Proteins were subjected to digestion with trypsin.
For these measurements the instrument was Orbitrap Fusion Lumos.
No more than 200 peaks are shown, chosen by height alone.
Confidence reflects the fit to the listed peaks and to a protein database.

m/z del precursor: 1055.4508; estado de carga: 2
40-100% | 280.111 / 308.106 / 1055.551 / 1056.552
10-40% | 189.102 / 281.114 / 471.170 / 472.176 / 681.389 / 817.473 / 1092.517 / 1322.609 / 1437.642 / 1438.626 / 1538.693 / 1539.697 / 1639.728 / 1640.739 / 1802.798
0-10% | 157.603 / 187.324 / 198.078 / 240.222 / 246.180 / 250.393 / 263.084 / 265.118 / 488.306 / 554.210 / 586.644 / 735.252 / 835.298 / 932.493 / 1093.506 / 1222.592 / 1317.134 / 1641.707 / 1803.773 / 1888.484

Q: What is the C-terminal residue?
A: K, lysine.

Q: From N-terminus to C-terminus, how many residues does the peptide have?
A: Peptide length = 17 residues.

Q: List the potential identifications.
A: C(+57.02)FYTTDTEC(+57.02)DLTDEIVK
Confidence: firm, 99%

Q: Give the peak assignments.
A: 246.180 = y2 | 488.306 = y4 | 817.473 = y7 | 932.493 = y8 | 1092.517 = y9 | 1322.609 = y11 | 1437.642 = y12 | 1538.693 = y13 | 1639.728 = y14 | 1802.798 = y15 | 308.106 = b2 | 471.170 = b3 | 554.210 = b4-H2O | 280.111 = a2 | 265.118 = int YT | 281.114 = a2 isotope | 472.176 = b3 isotope | 1539.697 = y13 isotope | 1640.739 = y14 isotope

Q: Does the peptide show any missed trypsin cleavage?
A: None.